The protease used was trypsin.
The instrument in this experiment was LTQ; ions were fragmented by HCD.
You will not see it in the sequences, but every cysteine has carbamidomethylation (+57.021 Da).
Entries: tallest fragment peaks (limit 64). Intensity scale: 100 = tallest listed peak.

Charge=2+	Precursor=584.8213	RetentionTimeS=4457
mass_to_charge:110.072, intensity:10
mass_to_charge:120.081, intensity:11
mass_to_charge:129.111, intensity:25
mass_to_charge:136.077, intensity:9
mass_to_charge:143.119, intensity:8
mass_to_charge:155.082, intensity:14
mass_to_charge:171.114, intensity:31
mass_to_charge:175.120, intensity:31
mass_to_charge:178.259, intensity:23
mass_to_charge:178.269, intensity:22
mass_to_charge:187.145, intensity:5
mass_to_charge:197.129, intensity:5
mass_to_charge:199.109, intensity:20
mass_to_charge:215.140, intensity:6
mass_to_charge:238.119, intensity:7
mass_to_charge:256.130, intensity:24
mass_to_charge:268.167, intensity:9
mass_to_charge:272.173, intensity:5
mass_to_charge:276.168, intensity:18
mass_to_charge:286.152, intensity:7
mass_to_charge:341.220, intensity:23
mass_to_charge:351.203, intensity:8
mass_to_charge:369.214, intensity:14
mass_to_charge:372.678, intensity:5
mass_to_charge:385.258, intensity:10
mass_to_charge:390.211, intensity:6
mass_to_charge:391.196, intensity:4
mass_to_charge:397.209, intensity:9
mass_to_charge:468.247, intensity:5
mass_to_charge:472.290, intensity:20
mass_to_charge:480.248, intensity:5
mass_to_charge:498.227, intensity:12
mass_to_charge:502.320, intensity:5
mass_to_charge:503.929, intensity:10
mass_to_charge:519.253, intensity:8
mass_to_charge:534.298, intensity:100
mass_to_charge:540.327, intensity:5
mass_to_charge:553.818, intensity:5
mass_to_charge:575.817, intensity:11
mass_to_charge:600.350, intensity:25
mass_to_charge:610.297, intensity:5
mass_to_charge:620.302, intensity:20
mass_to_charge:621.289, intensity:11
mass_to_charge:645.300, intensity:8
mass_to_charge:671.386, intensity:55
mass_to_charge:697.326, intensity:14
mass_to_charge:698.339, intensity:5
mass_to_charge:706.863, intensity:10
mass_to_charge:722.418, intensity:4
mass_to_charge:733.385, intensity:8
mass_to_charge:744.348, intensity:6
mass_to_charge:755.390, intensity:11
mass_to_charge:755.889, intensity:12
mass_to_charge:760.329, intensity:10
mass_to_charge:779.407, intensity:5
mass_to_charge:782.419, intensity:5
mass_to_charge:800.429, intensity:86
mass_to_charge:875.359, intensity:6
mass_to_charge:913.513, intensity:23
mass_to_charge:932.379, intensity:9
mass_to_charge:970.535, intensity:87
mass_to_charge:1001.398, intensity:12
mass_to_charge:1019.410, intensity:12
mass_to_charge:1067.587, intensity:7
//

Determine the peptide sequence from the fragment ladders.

With m/z 584.8213 and charge 2+, the precursor has a neutral mass of 1167.628 Da.

The y ions, taken from the C-terminus, build up from water plus a proton (19.018):
y1 175.120: +156.102 = R
y3 385.258: +210.138 = a gap that could be L/I + P
y4 472.290: +87.032 = S
y5 600.350: +128.060 = Q
y6 671.386: +71.036 = A
y7 800.429: +129.043 = E
y8 913.513: +113.084 = L/I
y9 970.535: +57.022 = G
y10 1067.587: +97.052 = P
MH+ - last y ion: 101.05 = T

Stepping through the b ions from the N-terminus, beginning from a proton (1.007):
b2 199.109: +198.102 = a gap that could be P + T
b3 256.130: +57.021 = G
b4 369.214: +113.084 = L/I

The steps fix TPGLEAQS[210.138]R, where a mass stands for residues that they leave open. I and L are not distinguished.

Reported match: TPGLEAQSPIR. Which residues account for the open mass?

- PI: calculated 210.137, observed 210.138
Whole peptide: calculated 1167.625 Da, measured 1167.628.

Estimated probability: 0.99
Peak annotations: 534.298 = y10^2; 970.535 = y9; 800.429 = y7; 671.386 = y6; 171.114 = a2; 175.120 = y1; 600.350 = y5; 256.130 = b3; 913.513 = y8; 341.220 = a4; 199.109 = b2; 472.290 = y4; 155.082 = int PG; 369.214 = b4; 575.817 = p-18^2; 385.258 = y3; 397.209 = int PGLE; 268.167 = int PGL; 351.203 = b4-18; 1067.587 = y10; 238.119 = b3-18; 468.247 = int PGLEA; 480.248 = b5-18; 782.419 = y7-18